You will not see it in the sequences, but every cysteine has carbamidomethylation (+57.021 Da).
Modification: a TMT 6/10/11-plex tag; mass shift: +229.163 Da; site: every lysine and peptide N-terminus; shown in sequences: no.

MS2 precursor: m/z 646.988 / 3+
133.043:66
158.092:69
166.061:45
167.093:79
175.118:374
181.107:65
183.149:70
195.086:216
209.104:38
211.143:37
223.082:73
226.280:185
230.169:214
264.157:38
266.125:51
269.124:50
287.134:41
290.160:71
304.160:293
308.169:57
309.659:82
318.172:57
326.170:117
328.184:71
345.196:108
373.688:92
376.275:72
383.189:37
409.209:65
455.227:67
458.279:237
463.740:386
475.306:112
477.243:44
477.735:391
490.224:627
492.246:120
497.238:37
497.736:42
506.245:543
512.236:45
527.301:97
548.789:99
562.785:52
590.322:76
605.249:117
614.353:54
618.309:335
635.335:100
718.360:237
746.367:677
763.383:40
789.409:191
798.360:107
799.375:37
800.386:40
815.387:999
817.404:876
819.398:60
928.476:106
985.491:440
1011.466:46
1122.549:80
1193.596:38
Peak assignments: y1 +R 175.118, y2 +E 304.160, y4 +GE 490.224, y5 +D 605.249, y7 +PL 815.387, y8 +L 928.476, y9 +G 985.491, y10 +H 1122.549, y11 +A 1193.596, b1 +D 345.196, b2 +L 458.279, b3 +C 618.309, b4 +Q 746.367, b5 +A 817.404, b6++ +H 477.735, b7++ +G 506.245, b8++ +L 562.785, y1-NH3 158.092, y2-NH3 287.134, y7-NH3 798.360, b7-H2O++ 497.238, b7-NH3++ 497.736, a5 789.409, int HG-CO 167.093, int AH-CO 181.107, int LP-CO 183.149, int HG 195.086, int AH 209.104, int LP 211.143, int AHG 266.125, int HGL 308.169, int PLD 326.170, int PLDG 383.189, int PLDGE 512.236, immonium C(cam) 133.043, whole tag 230.169
Best candidate: DLCQAHGLPLDGEER (very high)
Modifications: only the fixed ones
Elemental formula: C78[13C]4H132N23[15N]O28S
Explained intensity: 76%
Cleavages seen: 12 of 14
Source protein: SAC3 domain-containing protein 1 (SAC3D1, A6NKF1)
Position in protein: 338-352
Organism: Homo sapiens
Order taken from the database: P9-L10, G12-E13

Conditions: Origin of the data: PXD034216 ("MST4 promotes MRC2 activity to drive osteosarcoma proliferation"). Sample source (organism): Homo sapiens. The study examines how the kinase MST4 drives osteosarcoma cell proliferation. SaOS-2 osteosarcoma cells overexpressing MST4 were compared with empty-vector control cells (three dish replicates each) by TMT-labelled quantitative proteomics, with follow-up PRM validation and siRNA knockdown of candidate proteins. The sample: strain: SaOS-2; material: osteosarcoma cells; tmt mix: MST4 overexpression and empty vector control, three replicates each. The proteins had been digested by trypsin. Peptides were fragmented with HCD and the spectra were recorded on Orbitrap Fusion.